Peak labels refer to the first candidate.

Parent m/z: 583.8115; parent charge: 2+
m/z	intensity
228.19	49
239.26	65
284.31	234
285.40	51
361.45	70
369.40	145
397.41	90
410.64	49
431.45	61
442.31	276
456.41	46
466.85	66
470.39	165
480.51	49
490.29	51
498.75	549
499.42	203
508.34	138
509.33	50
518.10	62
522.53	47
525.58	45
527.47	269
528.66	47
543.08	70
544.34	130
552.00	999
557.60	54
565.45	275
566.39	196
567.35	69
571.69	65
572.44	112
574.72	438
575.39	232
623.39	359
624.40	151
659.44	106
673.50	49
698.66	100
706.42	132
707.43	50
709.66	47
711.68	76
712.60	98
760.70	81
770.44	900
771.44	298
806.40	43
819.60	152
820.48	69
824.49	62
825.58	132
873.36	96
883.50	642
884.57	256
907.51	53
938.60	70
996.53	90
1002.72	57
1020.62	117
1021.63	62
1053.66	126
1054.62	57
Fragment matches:
y6: 770.44
y7: 883.50
y8^2: 498.75
precursor-H2O^2: 574.72
y5: 623.39
y6 M+1: 771.44
y7^2: 442.31
y9^2: 527.47
y7 M+1: 884.57
b3: 284.31
y5 M+1: 624.40
a4: 369.40
y4: 508.34
b5: 544.34
y9: 1053.66
b9: 1020.62
b6: 659.44
b4: 397.41
y8: 996.53
y3: 361.45
b9 M+1: 1021.63
y9 M+1: 1054.62
b9-H2O: 1002.72
b8: 907.51
y4 M+1: 509.33
b7: 806.40
Possible identities:
1. LGLLM(ox)DM(ox)TLK (confident)
Molecular formula: C50H91N11O16S2
Mass error: -0.2 ppm
Stretches of unproven order: none

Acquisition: Proteolysis: trypsin. Fragment m/z values are accurate only to about 0.5.